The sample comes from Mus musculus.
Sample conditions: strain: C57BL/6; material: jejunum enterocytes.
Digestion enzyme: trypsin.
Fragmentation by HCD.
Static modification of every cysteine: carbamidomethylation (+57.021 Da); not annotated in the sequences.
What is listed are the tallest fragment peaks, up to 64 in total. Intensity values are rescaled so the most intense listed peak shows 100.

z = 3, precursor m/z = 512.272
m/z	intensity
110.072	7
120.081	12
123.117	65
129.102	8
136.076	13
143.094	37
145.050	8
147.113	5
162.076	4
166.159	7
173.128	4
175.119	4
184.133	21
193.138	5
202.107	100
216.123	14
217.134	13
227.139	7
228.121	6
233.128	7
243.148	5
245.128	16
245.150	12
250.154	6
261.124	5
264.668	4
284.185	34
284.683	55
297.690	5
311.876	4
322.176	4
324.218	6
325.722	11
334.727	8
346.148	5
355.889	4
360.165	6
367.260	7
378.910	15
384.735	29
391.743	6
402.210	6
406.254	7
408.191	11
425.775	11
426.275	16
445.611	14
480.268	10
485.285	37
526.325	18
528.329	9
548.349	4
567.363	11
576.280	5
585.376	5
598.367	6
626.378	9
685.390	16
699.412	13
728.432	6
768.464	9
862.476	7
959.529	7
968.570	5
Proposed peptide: (+26)-FAYPAPYTTRPPK
Assignment confidence: 35%
Other contenders: none found
Matched peaks: {"245.128": "b2", "136.076": "imm. Y", "699.412": "y6", "217.134": "a2", "120.081": "imm. F", "408.191": "b3", "480.268": "y8(2+)", "129.102": "y1-18", "227.139": "y2-17", "959.529": "y8", "862.476": "y7", "598.367": "y5", "147.113": "y1", "576.280": "b5"}